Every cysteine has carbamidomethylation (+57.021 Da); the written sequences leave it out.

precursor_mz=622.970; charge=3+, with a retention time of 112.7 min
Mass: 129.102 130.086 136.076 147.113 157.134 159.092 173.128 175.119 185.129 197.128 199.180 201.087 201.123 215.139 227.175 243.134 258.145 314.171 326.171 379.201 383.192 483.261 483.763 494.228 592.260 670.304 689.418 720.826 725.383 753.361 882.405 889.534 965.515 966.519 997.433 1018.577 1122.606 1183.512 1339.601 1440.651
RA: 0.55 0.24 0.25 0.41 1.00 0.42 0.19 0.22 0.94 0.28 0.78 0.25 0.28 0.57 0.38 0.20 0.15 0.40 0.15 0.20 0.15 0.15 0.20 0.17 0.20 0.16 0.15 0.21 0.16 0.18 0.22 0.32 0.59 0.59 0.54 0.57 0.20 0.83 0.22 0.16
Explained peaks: 147.113: y1 +K, 379.201: y3 +TM, 494.228: y4 +D, 753.361: y6 +MK, 882.405: y7 +E, 997.433: y8 +D, 1183.512: y9 +W, 592.260: y9++, 1339.601: y11 +GV, 670.304: y11++, 1440.651: y12 +T, 720.826: y12++, 185.129: b2 +LA, 314.171: b3 +E, 129.102: y1-H2O, 130.086: y1-NH3, 157.134: a2, 197.128: internal IT-H2O, 201.087: internal AE, 215.139: internal IT, 243.134: internal EI, 258.145: internal TGV, 159.092: Imm-W
Likeliest peptide: LAEITGVWDEMKDTMK (prob. 99%)
PTMs: none
Molecular formula: C81H131N19O27S2
Intensity explained: 61%
Cleavages seen: 11 of 15
Protein's organism: Dicentrarchus labrax
Observed mass: 1865.888 Da
Residues whose order the peaks leave open: L1-A2, G6-V7, M11-K12, T14-M15

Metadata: The sample comes from Dicentrarchus labrax. Experimental condition: material: liver; time: 85 days of feeding. Enzyme: trypsin. Spectrometer: Q Exactive.